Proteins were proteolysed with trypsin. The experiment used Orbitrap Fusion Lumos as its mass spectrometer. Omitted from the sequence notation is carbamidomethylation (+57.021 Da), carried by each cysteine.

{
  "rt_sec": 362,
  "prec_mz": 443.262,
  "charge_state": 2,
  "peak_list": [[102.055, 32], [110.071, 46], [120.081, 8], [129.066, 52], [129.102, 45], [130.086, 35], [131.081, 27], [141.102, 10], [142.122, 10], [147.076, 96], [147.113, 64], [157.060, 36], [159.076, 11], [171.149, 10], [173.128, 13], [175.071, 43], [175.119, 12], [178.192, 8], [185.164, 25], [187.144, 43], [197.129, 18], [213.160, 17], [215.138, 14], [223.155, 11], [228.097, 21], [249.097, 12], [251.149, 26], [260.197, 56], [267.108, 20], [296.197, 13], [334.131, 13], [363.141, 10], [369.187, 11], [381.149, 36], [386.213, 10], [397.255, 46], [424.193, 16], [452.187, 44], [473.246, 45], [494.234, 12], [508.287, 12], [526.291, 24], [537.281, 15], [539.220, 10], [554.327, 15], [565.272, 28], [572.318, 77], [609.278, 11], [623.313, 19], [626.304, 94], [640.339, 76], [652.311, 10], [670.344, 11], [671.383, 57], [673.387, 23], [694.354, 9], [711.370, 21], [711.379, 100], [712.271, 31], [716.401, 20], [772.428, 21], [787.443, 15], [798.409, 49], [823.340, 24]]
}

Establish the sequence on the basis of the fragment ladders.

The precursor at m/z 443.262 with charge 2+ has a neutral mass of 884.509 Da.

y series from the C-terminal end, starting value H2O + H+ (19.018):
y1 175.119: +156.101 = R
y3 386.213: +211.094 = perhaps N + P (order unknown)
y4 473.246: +87.033 = S
y5 572.318: +99.072 = V
y6 671.383: +99.065 = V
y7 772.428: +101.045 = T
Gap between the last y ion and the whole peptide (MH+): 113.09 = L/I

From these steps alone: LTVVS<211.094>R. L is written for L/I.

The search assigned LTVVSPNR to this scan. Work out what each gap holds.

211.094: PN, 211.096 by calculation
The peptide's calculated mass is 884.508 Da.

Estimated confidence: 99%
Interpreted peaks:
175.119	y1
187.144	a2
197.129	b2-H2O
215.138	b2
296.197	b3-H2O
369.187	y3-NH3
386.213	y3
473.246	y4
572.318	y5
671.383	y6
772.428	y7